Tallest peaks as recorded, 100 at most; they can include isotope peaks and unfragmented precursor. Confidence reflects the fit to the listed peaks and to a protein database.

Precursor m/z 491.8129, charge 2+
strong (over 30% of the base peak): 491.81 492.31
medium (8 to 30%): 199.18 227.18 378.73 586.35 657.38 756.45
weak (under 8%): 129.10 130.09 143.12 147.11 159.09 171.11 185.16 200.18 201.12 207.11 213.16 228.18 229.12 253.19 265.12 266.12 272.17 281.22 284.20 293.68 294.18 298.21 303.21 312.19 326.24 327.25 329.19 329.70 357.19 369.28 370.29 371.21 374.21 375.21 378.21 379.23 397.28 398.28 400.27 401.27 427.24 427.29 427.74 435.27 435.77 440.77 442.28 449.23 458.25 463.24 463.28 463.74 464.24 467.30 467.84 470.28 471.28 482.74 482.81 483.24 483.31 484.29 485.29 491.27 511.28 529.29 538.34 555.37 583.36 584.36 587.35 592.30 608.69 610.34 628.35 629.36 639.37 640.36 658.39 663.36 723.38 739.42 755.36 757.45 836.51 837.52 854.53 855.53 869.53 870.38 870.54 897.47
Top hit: LLVAWPRK (99%)
Formula: C48H79N13O9 | Calculated mass: 981.6124 Da | Precursor mass error: -1.1 ppm | Explained intensity: 93% | Backbone bonds with an ion: 7 of 7 | Measured neutral mass: 981.611 Da | Residues the ladder does not order: none
Annotation: 129.10 y_1-H2O+, 130.09 y_1-NH3+, 143.12 internal-VA-CO, 147.11 y_1+, 159.09 immonium W, 171.11 internal-VA, 185.16 internal-LV-CO, 199.18 a_2+, 200.18 a_2+ isotope, 213.16 internal-LV, 227.18 b_2+, 228.18 b_2+ isotope, 284.20 internal-LVA, 293.68 y_4++, 294.18 y_4++ isotope, 303.21 y_2+, 326.24 b_3+, 327.25 b_3+ isotope, 329.19 y_5++, 329.70 y_5++ isotope, 357.19 internal-VAW, 369.28 a_4+, 370.29 a_4+ isotope, 378.73 y_6++, 379.23 y_6++ isotope, 397.28 b_4+, 398.28 b_4+ isotope, 400.27 y_3+, 401.27 y_3+ isotope, 435.27 y_7++, 435.77 y_7++ isotope, 470.28 internal-LVAW, 471.28 internal-LVAW isotope, 482.81 precursor-H2O++, 483.31 precursor-H2O++ isotope, 491.81 precursor++, 492.31 precursor++ isotope, 511.28 internal-AWPR, 555.37 a_5+, 583.36 b_5+, 584.36 b_5+ isotope, 586.35 y_4+, 587.35 y_4+ isotope, 640.36 y_5-NH3+, 657.38 y_5+, 658.39 y_5+ isotope, 739.42 y_6-NH3+, 756.45 y_6+, 757.45 y_6+ isotope, 836.51 b_7+, 837.52 b_7+ isotope, 869.53 y_7+, 870.54 y_7+ isotope

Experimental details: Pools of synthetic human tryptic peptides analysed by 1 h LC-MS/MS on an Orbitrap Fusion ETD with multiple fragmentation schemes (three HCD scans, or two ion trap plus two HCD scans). Experimental condition: run type: standard. The technique used to fragment the peptides was HCD. Material: synthetic peptides.